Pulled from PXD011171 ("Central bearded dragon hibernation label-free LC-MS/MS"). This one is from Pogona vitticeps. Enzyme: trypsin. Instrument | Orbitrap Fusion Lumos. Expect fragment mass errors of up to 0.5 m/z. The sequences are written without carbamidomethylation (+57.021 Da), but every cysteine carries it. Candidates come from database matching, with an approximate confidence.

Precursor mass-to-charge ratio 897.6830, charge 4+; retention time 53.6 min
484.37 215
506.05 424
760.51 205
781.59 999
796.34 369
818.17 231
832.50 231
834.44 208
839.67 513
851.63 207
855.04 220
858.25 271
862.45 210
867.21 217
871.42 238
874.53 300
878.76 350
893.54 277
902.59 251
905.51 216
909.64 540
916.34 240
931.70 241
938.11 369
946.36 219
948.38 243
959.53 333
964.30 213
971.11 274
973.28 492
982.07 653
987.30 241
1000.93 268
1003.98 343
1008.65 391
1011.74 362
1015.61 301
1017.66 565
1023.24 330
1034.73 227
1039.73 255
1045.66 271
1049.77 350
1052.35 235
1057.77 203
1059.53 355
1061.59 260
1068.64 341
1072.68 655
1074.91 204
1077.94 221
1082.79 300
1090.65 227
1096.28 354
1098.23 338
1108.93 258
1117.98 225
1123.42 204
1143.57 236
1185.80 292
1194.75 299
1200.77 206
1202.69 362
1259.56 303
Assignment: RSSNCAADNHFNNSASASAATGPNLYQPSLPLVR (90%)
Mods: only the fixed ones | Molecular formula: C150H235N49O52S | Calculated mass: 3586.6971 Da | Error: +1.6 ppm | Intensity explained: 27% | Bonds covered: 9 of 33 | Observed mass: 3586.703 Da
Fragment matches: 781.59 = y7, 1072.68 = y9, 982.07 = b19^2+, 1017.66 = b20^2+, 909.64 = y8, 839.67 = b25^3+, 1185.80 = y10, 893.54 = p-18^4+, 946.36 = b18^2+, 484.37 = y4, 862.45 = b8, 834.44 = a8